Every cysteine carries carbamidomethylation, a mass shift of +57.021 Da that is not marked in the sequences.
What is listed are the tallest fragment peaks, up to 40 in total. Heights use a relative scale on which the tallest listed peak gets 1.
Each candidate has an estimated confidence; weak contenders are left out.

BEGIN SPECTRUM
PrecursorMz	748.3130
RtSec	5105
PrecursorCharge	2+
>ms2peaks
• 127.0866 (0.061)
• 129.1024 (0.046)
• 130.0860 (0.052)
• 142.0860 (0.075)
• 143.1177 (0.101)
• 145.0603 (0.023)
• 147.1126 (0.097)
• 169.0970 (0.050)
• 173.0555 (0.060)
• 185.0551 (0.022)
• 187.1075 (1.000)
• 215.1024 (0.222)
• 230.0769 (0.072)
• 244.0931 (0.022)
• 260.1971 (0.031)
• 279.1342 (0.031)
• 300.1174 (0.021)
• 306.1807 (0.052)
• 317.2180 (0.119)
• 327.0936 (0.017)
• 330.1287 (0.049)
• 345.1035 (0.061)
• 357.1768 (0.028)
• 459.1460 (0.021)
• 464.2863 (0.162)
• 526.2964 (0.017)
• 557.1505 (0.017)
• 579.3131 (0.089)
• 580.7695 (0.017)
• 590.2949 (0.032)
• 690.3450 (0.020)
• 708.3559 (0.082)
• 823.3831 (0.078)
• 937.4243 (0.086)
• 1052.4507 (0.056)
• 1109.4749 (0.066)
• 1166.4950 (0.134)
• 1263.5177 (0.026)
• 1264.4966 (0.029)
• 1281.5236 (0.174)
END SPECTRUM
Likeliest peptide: DVDGGDNDEDFGLK, 99%
PTMs: none | Elemental formula: C61H90N16O28 | Precursor error: +0.3 ppm | Explained intensity: 83% | Bonds covered: 12 of 13 | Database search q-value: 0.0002 | Neutral mass: 1494.611 Da | Residues the ladder does not order: D1-V2
Labelled peaks: [(147.11, "y1+"), (260.20, "y2+"), (317.22, "y3+"), (464.29, "y4+"), (579.31, "y5+"), (708.36, "y6+"), (823.38, "y7+"), (937.42, "y8+"), (1052.45, "y9+"), (1109.47, "y10+"), (1166.50, "y11+"), (1281.52, "y12+"), (215.10, "b2+"), (330.13, "b3+"), (129.10, "y1-H2O+"), (130.09, "y1-NH3+"), (690.35, "y6-H2O+"), (1263.52, "y12-H2O+"), (1264.50, "y12-NH3+"), (187.11, "a2+"), (145.06, "internal DG-CO"), (173.06, "internal DG"), (230.08, "internal DN"), (345.10, "internal DND")]

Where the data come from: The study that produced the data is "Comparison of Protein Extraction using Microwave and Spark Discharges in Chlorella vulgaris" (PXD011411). The sample comes from Chlorella vulgaris. Experimental condition: material: whole cells; treatment: spark discharge; extract: pellet; time: directly processed. Proteolysis: trypsin. Instrument: Q Exactive; fragmentation: HCD.